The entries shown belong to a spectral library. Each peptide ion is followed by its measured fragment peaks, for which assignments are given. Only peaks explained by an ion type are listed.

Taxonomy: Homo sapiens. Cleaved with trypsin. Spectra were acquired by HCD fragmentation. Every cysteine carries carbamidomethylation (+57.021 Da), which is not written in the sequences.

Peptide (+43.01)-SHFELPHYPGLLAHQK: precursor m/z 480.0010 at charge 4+
x=483.268 y=100 (y4);
x=110.072 y=97 (immonium H);
x=604.779 y=76 (b10^2);
x=446.210 y=74 (b7^2);
x=657.299 y=51 (b5);
x=412.231 y=47 (y3);
x=544.216 y=43 (b4);
x=596.354 y=41 (y5);
x=258.145 y=35 (y2-NH3);
x=527.740 y=35 (b8^2);
x=863.512 y=34 (y8);
x=136.076 y=31 (immonium Y);
x=120.081 y=30 (immonium F);
x=268.105 y=29 (b2);
x=275.172 y=29 (y2);
x=337.162 y=27 (int AHQ);
x=209.104 y=26 (int AH);
x=432.260 y=24 (y8^2);
x=257.161 y=21 (y2-H2O);
x=766.456 y=21 (y7);
x=235.120 y=21 (int PH);
x=268.166 y=20 (int PGL);
x=661.320 y=20 (b11^2);
x=266.125 y=18 (int HQ);
x=155.082 y=17 (int PG);
x=318.145 y=16 (int YPG);
x=891.412 y=15 (b7);
x=242.138 y=14 (y4^2);
x=207.124 y=13 (int PH-CO);
x=129.102 y=13 (y1-H2O)
ID confidence: near certain